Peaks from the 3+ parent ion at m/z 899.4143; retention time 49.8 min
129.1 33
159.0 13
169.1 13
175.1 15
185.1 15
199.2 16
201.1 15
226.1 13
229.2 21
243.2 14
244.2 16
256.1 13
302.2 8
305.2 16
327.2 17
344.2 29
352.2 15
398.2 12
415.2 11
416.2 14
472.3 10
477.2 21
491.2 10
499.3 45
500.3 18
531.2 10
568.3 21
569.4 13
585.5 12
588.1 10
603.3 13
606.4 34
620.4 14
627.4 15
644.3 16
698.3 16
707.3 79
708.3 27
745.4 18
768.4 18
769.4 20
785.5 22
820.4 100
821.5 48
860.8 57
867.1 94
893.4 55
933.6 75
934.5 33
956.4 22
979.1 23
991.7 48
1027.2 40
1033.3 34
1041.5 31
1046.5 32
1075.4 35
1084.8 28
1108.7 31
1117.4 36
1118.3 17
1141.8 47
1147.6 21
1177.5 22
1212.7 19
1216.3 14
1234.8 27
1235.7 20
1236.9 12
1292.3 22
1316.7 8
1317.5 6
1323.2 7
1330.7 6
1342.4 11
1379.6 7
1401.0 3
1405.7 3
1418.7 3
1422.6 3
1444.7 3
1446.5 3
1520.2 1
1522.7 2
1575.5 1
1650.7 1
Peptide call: LDDANDAGSRNSTECTLILTEGDSAK
Confidence in the match: high
Modifications: none; Elemental formula: C107H178N32O47S; Calculated monoisotopic mass: 2695.2243 Da; Mass error: -1.2 ppm; Explained intensity: 49%; Cleavages seen: 17 of 25; From protein: DNA topoisomerase 2-alpha (Top2a, Q01320); Protein's organism: Mus musculus; Order taken from the database: G8-T13, G22-D23, S24-K26
Identified fragments: 305.2 y3+ +SAK, 477.2 y5+ +GD, 606.4 y6+ +E, 707.3 y7+ +T, 820.4 y8+ +L, 933.6 y9+ +I, 1046.5 y10+ +L, 1147.6 y11+ +T, 1379.6 y13+ +EC, 991.7 y19++, 1027.2 y20++ +A, 1084.8 y21++ +D, 1141.8 y22++ +N, 1177.5 y23++ +A, 1234.8 y24++ +D, 1292.3 y25++ +D, 229.2 b2+ +LD, 344.2 b3+ +D, 415.2 b4+ +A, 644.3 b6+ +ND, 1446.5 b14+, 1650.7 b16+ +CT, 129.1 y1-H2O+, 698.3 b7-NH3+, 1418.7 a14+, 201.1 a2+ or y2-NH3+, 893.4 precursor-H2O+++, 708.3 y7+ isotope, 821.5 y8+ isotope, 934.5 y9+ isotope

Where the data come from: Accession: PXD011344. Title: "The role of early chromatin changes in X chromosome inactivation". The sample under study is from Mus musculus. Conditions of this sample: strain: TX1072 female embryonic stem cell line or derived clone; material: embryonic stem cell nuclear extract; extract: anti-FLAG immunoprecipitation, on-bead digest. The peptides result from digestion with trypsin. The peptide ions were fragmented by HCD; the mass spectrometer was Orbitrap Fusion. Fragments were measured at unit resolution, so match them within 0.5 m/z.